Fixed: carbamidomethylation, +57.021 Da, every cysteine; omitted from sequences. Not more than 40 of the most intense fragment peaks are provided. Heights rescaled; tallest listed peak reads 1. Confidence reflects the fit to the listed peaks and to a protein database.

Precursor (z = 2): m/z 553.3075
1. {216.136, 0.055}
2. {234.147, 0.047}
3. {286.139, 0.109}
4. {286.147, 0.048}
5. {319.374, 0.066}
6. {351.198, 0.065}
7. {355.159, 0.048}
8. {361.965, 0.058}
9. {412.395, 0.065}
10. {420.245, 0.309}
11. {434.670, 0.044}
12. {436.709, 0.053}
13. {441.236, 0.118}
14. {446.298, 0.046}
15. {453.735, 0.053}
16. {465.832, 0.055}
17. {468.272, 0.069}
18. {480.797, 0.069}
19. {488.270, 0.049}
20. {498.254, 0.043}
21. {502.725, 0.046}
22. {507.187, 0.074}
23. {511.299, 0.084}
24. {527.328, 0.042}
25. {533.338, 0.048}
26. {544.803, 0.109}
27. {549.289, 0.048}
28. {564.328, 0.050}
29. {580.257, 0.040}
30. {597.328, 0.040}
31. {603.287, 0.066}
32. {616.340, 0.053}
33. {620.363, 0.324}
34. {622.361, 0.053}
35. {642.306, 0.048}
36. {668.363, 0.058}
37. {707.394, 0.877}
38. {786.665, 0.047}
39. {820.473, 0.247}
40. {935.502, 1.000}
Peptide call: GIDLSSLSVSK (50%); else GLDLSSLSVSK (50%)
Leucine and isoleucine cannot be told apart here.
Neutral mass: 1104.600 Da
Assignments for the first candidate: 216.14 [y2-H2O], 234.15 [y2], 286.14 [b3], 420.25 [y4], 533.34 [y5], 544.80 [precursor-NH3++], 620.36 [y6], 668.36 [b7-H2O], 707.39 [y7], 820.47 [y8], 935.50 [y9]

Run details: The sample originates from Caulobacter vibrioides NA1000. Sample conditions: strain: NA1000; medium: PYE. Proteolytic enzyme: trypsin. Mass spectrometer used: timsTOF Pro.